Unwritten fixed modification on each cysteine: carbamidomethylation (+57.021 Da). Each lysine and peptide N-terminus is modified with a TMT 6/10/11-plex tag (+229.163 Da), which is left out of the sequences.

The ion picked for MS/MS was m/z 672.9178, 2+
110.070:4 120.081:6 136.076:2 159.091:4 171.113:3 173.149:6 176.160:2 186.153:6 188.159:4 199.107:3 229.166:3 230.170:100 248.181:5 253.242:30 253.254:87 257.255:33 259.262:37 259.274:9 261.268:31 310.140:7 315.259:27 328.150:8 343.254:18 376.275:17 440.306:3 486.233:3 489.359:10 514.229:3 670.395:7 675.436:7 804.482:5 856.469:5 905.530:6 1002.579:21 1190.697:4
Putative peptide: LPTEWLK
Chance of being right: 99%
Elemental formula: C59[13C]8H107N11[15N]2O15; Calculated mass: 1343.8219 Da; Matched intensity: 47%; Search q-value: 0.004; Observed mass: 1343.821 Da
Fragment matches: y1 +K (376.275) | y2 +L (489.359) | y3 +W (675.436) | y4 +E (804.482) | y5 +T (905.530) | y6 +P (1002.579) | b1 +L (343.254) | b2 +P (440.306) | b4 +TE (670.395) | b5 +W (856.469) | a1 (315.259) | internal PTE-18 (310.140) | internal PTE (328.150) | internal PTEW (514.229) | imm W (159.091) | tag ion (230.170)

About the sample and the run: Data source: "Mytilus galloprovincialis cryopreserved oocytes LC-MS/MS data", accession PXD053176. Organism: Mytilus galloprovincialis. Conditions of this sample: material: oocytes; multiplexed conditions: seawater control, DMSO 1.5 M, ethylene glycol 1.5 M, each cryoprotectant with flash freezing or monitored slow freezing; fraction: 7. For digestion, trypsin was used. The instrument was LTQ Orbitrap Elite.